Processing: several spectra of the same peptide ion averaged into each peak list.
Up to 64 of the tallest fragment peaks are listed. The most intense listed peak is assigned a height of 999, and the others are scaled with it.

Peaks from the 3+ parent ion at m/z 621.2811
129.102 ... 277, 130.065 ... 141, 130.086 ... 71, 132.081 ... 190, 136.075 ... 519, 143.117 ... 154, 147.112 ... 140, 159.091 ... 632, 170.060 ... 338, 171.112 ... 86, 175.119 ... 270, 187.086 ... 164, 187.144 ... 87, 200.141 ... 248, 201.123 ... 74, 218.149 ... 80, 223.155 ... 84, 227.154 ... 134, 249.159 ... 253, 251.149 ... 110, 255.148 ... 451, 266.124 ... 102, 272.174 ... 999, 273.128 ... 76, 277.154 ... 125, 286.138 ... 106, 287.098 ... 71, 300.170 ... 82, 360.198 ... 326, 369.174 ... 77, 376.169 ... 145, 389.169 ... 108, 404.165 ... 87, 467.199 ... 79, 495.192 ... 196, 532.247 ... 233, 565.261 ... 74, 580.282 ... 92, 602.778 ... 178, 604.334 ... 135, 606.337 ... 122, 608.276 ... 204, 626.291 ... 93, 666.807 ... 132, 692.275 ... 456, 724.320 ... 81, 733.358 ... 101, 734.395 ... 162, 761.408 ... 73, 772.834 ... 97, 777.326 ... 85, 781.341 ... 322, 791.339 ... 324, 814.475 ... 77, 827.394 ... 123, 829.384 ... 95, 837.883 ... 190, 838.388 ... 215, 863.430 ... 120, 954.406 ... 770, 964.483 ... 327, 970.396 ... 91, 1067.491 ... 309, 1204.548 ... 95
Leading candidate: WIN(deam)DGAHIYVC(cam)GDANR
Estimated probability: 99%
Modified residues: deamidation on N3 and carbamidomethylation on C11
Chemical formula: C80H116N24O26S
Cleavages seen: 11 of 15
Organism: Escherichia coli
Residues whose order the peaks leave open: W1-I2, G5-A6, G12-D13, A14-N15
Interpreted peaks:
mz,ion
272.174,a2
954.406,y8
159.091,Imm-W
136.075,Imm-Y
692.275,y6
360.198,y3
791.339,y7
1067.491,y9
175.119,y1
249.159,internal IY-CO
532.247,y5
602.778,y10^2+
666.807,y12^2+
277.154,internal IY
251.149,internal HI
389.169,b7-H2O^2+
266.124,internal GAH
772.834,y14-H2O^2+
1204.548,y10
777.326,b7-H2O
223.155,internal HI-CO
300.170,b2
724.320,y13^2+

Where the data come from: The sample under study is from Escherichia coli. Peptide fragmentation: HCD.